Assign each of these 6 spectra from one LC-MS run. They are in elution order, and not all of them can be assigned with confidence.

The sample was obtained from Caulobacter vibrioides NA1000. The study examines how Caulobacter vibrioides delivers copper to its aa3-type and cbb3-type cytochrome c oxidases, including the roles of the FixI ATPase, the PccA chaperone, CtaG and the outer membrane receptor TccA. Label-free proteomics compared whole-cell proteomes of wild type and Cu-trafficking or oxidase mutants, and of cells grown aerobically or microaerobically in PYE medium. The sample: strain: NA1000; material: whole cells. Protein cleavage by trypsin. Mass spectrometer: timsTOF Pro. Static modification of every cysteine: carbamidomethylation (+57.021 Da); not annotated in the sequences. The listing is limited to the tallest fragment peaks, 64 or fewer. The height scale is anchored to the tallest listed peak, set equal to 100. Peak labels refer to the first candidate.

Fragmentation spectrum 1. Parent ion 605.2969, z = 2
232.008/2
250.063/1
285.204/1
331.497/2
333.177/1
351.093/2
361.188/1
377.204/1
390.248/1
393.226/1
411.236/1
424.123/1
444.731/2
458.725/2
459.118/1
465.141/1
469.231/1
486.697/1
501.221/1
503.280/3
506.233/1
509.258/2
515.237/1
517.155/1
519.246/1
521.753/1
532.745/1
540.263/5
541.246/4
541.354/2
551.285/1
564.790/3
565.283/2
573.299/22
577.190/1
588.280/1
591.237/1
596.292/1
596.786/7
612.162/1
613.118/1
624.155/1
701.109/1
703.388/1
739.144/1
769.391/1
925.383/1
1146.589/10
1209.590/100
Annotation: 285.20 [b(2)], 377.20 [y(3)], 458.73 [b(8)-H2O++], 506.23 [y(4)-H2O], 532.75 [y(9)-NH3++], 541.25 [y(9)++], 573.30 [parent-CH4SO++], 596.29 [parent-H2O++], 596.79 [parent-NH3++], 769.39 [b(7)-CH4SO], 925.38 [y(8)], 1209.59 [parent]
ID: KRGENTM(+15.99)TEK
Confidence: high, 90%
Other contenders: -

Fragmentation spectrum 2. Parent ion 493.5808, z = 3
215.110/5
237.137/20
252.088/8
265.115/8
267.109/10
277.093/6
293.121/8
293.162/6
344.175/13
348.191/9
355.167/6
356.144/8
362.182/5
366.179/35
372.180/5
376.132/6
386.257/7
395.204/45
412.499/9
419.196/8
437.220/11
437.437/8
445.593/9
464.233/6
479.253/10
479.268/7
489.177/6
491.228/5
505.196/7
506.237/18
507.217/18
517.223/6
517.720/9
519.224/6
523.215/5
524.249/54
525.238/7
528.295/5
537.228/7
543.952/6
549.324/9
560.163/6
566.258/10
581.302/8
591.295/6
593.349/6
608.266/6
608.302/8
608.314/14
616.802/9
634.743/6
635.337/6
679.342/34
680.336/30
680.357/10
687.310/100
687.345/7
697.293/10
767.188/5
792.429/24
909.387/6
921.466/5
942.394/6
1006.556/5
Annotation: 215.11 [y(2)-NH3], 237.14 [b(2)], 267.11 [int HE], 348.19 [int AIY], 366.18 [b(3)], 372.18 [int ELE], 395.20 [y(3)], 479.27 [b(4)], 506.24 [y(4)-H2O], 507.22 [y(4)-NH3], 524.25 [y(4)], 608.30 [b(5)], 679.34 [b(6)], 687.31 [y(5)], 792.43 [b(7)]
ID: VHELEAIYEYGR
Confidence: very high, 99%
Other contenders: -

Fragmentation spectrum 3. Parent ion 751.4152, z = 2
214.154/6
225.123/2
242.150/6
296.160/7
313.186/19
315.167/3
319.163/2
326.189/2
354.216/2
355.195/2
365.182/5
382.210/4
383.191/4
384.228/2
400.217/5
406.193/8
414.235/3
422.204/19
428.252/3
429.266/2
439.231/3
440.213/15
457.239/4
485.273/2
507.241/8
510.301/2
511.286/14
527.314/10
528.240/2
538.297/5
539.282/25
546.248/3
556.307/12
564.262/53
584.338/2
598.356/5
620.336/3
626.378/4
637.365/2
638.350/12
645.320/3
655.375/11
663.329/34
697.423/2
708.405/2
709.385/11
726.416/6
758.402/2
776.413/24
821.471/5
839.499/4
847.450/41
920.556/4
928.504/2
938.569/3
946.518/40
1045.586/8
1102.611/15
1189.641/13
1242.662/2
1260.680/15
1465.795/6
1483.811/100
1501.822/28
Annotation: 214.15 [a(2)], 225.12 [b(2)-NH3], 242.15 [b(2)], 296.16 [b(3)-NH3], 313.19 [b(3)], 315.17 [int ASGV], 319.16 [y(3)], 382.21 [b(4)-H2O], 383.19 [b(4)-NH3], 400.22 [b(4)], 406.19 [y(4)], 439.23 [b(5)-H2O], 440.21 [b(5)-NH3], 457.24 [b(5)], 507.24 [y(5)], 538.30 [b(6)-H2O], 539.28 [b(6)-NH3], 546.25 [y(6)-H2O], 556.31 [b(6)], 564.26 [y(6)], 637.37 [b(7)-H2O], 638.35 [b(7)-NH3], 645.32 [y(7)-H2O], 655.38 [b(7)], 663.33 [y(7)], 708.41 [b(8)-H2O], 709.39 [b(8)-NH3], 726.42 [b(8)], 758.40 [y(8)-H2O], 776.41 [y(8)], 839.50 [b(9)], 847.45 [y(9)], 920.56 [b(10)-H2O], 928.50 [y(10)-H2O], 938.57 [b(10)], 946.52 [y(10)], 1045.59 [y(11)], 1102.61 [y(12)], 1189.64 [y(13)], 1242.66 [y(14)-H2O], 1260.68 [y(14)], 1501.82 [parent]
ID: QLASGVVALVGTSDGK
Confidence: very high, 99%
Other contenders: -

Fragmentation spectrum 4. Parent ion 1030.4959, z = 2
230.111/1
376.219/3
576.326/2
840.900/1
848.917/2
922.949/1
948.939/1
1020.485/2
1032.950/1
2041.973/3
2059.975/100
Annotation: 376.22 [y(3)], 576.33 [y(5)], 848.92 [y(15)++], 948.94 [b(17)-NH3++], 2059.98 [parent]
ID: TDFPMGNHQDLIDSITQK
Confidence: low, 60%
Other contenders: -

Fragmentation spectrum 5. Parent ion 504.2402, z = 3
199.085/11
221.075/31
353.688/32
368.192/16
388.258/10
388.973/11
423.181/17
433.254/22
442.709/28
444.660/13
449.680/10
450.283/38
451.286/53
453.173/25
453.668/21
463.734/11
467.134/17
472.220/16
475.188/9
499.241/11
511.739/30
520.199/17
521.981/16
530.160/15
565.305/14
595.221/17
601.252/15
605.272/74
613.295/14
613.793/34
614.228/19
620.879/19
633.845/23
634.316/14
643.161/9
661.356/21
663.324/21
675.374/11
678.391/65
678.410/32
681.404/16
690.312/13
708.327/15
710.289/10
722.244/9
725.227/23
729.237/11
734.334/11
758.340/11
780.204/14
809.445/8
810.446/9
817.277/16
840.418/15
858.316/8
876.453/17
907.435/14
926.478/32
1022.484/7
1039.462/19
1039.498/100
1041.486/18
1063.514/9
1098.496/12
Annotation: 433.25 [y(3)-NH3], 450.28 [y(3)], 472.22 [b(4)], 475.19 [int DDML], 511.74 [y(8)-NH3++], 565.31 [y(4)], 613.30 [y(9)++], 661.36 [y(5)-NH3], 678.39 [y(5)], 809.45 [y(6)], 907.44 [y(7)-NH3], 1039.50 [y(8)]
ID: ADVWDDMLDRFK
Confidence: very high, 99%
Other contenders: -

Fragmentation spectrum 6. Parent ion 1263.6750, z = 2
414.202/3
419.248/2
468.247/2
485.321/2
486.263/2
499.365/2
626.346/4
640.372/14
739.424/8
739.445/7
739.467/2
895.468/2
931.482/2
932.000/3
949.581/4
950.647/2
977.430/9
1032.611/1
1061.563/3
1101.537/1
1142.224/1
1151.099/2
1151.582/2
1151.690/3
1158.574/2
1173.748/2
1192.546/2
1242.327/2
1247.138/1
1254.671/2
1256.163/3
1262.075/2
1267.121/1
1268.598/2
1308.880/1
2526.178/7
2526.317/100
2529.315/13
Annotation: 419.25 [y(3)], 640.37 [b(6)], 739.45 [b(7)], 949.58 [b(9)], 977.43 [y(9)], 1032.61 [b(10)-H2O], 1151.69 [b(11)], 1254.67 [parent-H2O++]
ID: ILVGQEVPITTGEVLGDSNANPFR
Confidence: high, 90%
Other contenders: -